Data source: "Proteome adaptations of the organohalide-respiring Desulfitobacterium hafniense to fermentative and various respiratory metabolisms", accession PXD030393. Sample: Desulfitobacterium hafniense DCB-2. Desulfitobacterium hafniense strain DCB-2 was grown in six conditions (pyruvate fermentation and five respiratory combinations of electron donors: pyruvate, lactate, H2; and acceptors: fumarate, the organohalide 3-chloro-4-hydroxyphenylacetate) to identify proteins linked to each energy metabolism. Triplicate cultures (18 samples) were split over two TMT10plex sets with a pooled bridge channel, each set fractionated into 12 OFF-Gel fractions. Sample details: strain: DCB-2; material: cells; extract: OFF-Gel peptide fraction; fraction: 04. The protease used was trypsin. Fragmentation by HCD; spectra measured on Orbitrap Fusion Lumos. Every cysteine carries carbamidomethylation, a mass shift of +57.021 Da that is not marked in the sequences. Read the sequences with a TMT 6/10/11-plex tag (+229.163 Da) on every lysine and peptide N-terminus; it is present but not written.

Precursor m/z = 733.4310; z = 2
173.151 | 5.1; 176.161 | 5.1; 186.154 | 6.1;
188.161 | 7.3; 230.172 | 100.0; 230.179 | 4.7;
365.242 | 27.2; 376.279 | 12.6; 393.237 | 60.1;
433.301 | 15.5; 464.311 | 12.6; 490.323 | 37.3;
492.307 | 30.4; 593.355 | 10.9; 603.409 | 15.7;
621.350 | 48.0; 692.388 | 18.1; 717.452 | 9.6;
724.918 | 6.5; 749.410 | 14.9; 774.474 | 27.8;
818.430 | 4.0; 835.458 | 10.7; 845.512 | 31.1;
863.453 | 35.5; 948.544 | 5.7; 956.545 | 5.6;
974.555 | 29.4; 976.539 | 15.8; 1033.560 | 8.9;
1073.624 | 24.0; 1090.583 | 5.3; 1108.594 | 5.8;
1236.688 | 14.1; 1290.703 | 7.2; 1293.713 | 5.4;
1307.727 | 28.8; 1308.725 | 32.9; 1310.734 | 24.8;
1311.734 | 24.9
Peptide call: YVEAGNLGGK
Confidence: 99%
Mods: only the fixed ones
Calculated mass: 1464.8342 Da
Backbone bonds with an ion: 9 of 9
Protein: Putative K(+)-stimulated pyrophosphate-energized sodium pump (hppA, B8FXV7)
Observed mass: 1464.847 Da
Order not shown by the fragments: none
Peaks accounted for:
173.151 | 5.1 <?>; 176.161 | 5.1 <?>; 186.154 | 6.1 <?>;
188.161 | 7.3 <?>; 230.172 | 100.0 <tag ion>; 230.179 | 4.7 <?>;
365.242 | 27.2 <a1>; 376.279 | 12.6 <y1>; 393.237 | 60.1 <b1>;
433.301 | 15.5 <y2>; 464.311 | 12.6 <a2>; 490.323 | 37.3 <y3>;
492.307 | 30.4 <b2>; 593.355 | 10.9 <a3>; 603.409 | 15.7 <y4>;
621.350 | 48.0 <b3>; 692.388 | 18.1 <b4>; 717.452 | 9.6 <y5>;
724.918 | 6.5 <p-17^2>; 749.410 | 14.9 <b5>; 774.474 | 27.8 <y6>;
818.430 | 4.0 <?>; 835.458 | 10.7 <a6>; 845.512 | 31.1 <y7>;
863.453 | 35.5 <b6>; 948.544 | 5.7 <a7>; 956.545 | 5.6 <y8-18>;
974.555 | 29.4 <y8>; 976.539 | 15.8 <b7>; 1033.560 | 8.9 <b8>;
1073.624 | 24.0 <y9>; 1090.583 | 5.3 <b9>; 1108.594 | 5.8 <?>;
1236.688 | 14.1 <?>; 1290.703 | 7.2 <?>; 1293.713 | 5.4 <?>;
1307.727 | 28.8 <?>; 1308.725 | 32.9 <?>; 1310.734 | 24.8 <?>;
1311.734 | 24.9 <?>